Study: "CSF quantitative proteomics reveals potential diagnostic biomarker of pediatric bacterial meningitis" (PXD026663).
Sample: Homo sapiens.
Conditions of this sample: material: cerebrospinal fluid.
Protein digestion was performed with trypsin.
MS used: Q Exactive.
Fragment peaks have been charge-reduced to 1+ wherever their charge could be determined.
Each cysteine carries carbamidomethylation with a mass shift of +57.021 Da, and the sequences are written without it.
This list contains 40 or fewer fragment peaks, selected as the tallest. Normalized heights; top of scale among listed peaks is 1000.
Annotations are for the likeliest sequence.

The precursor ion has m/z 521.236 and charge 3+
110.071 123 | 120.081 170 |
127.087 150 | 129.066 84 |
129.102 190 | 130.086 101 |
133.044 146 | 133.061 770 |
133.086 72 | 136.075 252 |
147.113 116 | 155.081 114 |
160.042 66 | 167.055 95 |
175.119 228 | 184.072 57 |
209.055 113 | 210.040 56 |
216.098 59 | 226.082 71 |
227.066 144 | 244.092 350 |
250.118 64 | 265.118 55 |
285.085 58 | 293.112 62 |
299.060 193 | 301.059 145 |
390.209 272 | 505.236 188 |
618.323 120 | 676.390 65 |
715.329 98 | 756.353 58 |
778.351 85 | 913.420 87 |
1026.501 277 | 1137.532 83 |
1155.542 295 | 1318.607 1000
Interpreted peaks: nothing assigned
Peptide: unknown
Observed mass: 1560.686 Da